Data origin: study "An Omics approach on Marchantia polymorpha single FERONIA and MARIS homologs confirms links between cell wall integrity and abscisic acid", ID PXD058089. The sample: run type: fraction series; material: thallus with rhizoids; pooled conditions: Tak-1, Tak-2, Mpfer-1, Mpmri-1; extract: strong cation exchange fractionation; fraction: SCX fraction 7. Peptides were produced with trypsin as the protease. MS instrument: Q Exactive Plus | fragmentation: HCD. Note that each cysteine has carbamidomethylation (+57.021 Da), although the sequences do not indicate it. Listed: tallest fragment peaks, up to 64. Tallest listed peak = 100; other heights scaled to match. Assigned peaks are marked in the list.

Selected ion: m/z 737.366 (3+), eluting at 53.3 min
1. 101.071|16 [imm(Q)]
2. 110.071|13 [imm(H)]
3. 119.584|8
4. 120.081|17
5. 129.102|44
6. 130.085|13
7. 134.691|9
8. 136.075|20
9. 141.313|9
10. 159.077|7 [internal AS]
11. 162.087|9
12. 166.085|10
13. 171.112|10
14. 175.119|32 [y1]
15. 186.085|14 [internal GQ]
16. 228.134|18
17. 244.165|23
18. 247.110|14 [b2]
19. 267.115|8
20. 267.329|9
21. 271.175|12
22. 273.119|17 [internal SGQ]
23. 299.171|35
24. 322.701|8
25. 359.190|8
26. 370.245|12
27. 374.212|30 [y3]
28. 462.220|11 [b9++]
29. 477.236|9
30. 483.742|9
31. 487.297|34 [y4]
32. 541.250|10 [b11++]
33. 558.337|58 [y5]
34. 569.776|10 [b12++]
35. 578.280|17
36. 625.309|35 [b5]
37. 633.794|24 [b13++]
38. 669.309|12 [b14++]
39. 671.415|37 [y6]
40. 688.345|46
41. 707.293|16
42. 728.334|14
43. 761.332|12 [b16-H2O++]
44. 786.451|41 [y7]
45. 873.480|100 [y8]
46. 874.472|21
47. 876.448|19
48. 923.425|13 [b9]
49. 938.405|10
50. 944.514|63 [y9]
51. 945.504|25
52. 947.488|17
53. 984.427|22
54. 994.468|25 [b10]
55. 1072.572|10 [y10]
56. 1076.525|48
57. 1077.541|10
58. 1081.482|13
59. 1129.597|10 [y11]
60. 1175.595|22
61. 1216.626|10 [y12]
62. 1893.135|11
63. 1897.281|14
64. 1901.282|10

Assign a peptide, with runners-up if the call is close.
- VM(+15.99)IHQPSGGASGQASDIAIQAR, 90%

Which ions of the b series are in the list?
b2, b5, b9, b10, b11, b12, b13 and b14.